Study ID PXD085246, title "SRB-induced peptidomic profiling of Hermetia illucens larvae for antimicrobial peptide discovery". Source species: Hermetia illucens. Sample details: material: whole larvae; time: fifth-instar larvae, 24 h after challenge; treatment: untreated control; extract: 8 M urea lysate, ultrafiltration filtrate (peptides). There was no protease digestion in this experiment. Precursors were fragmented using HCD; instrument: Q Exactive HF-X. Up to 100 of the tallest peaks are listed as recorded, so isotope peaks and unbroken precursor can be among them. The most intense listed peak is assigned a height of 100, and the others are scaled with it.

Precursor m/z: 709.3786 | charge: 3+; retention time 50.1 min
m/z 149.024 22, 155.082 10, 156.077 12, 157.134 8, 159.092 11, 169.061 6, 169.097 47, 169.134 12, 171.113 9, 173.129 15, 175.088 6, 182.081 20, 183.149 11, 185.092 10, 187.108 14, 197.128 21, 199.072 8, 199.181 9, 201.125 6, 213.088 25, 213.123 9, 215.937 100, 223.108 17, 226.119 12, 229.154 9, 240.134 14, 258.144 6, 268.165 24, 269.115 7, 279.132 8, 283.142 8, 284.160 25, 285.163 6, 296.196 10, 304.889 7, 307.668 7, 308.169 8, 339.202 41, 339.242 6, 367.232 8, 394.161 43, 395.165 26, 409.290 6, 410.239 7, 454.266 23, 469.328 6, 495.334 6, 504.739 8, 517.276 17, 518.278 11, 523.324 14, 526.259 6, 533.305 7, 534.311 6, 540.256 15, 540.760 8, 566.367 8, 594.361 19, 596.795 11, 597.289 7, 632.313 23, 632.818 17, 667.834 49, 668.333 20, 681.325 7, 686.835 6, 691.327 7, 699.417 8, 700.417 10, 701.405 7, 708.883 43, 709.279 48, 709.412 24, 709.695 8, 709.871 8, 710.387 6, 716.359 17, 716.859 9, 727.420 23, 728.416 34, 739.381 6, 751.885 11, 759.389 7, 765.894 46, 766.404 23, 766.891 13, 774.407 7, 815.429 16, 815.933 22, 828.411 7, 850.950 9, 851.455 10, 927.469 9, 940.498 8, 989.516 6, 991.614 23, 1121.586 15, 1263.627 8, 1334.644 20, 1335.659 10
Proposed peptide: SYNAHAINHAIAAPVVAAAPAP
Estimated confidence: high, 99%
Mods: none | Mass error: +3.3 ppm | Explained intensity: 35% | Bond coverage: 11 of 21 | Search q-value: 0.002 | Order not fixed by the main ion series: S1-H9, A21-P22
Peak annotations:
y2: 187.11
y3: 284.16
b9^2+: 504.74
b10^2+: 540.26
b11^2+: 596.80
b12: 1263.63
b12^2+: 632.31
b13: 1334.64
b13^2+: 667.83
b14^2+: 716.36
b15^2+: 765.89
b16^2+: 815.43
b17^2+: 850.95
y2-18: 169.10
a2: 223.11
internal AAP: 240.13
internal APV: 268.17
internal PVV: 296.20
internal AAPV: 339.20
internal APVV: 367.23
y3 iso1: 285.16
b10^2+ iso1: 540.76
b12^2+ iso1: 632.82
b13^2+ iso1: 668.33
b14^2+ iso1: 716.86
b16^2+ iso1: 815.93
b17^2+ iso1: 851.46
b13 iso1: 1335.66